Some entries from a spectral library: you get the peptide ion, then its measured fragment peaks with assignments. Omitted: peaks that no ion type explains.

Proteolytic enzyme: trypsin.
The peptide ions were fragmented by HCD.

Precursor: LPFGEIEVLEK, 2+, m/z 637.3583
120.081:83.1 (immonium F)
129.103:37.1 (y1-H2O)
130.087:20.8 (y1-NH3)
147.113:39.9 (y1)
183.150:52.3 (a2)
211.145:40.5 (b2)
217.134:94.9 (int(PF-CO))
243.134:12.4 (int(EI))
245.129:35.3 (int(PF))
258.145:21.7 (y2-H2O)
276.156:22.5 (y2)
302.151:10.8 (int(PFG))
334.141:14.4 (int(FGE))
342.205:9.5 (int(IEV))
389.241:30.0 (y3)
429.197:13.8 (int(GEIE))
431.194:22.9 (int(PFGE))
488.311:22.8 (y4)
544.281:10.8 (b5)
580.815:45.5 (y10++)
617.352:18.6 (y5)
673.320:18.8 (int(PFGEIE))
730.438:22.5 (y6)
786.408:10.6 (b7)
885.469:12.3 (b8)
916.501:100.0 (y8)
1063.570:80.6 (y9)
1160.623:12.1 (y10)
Posterior probability: 0.99

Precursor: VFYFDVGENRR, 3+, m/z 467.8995
120.081:100.0 (immonium F)
136.076:78.6 (immonium Y)
175.119:38.5 (y1)
219.150:36.6 (a2)
365.702:46.9 (y6++)
496.750:18.3 (y8++)
578.282:43.6 (y9++)
614.300:14.6 (b10++)
651.815:17.9 (y10++)
Posterior probability: 0.99

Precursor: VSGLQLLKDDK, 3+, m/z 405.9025
129.102:100.0 (y1-H2O)
130.086:36.8 (y1-NH3)
147.113:60.3 (y1)
159.113:24.8 (a2)
226.120:25.9 (b3-H2O)
258.146:35.8 (int(SGL))
262.140:40.6 (y2)
377.169:22.2 (y3)
421.738:17.9 (y7-NH3++)
505.264:18.6 (y4)
618.348:31.2 (y5)
731.430:49.3 (y6)
842.465:29.8 (y7-NH3)
Posterior probability: 0.99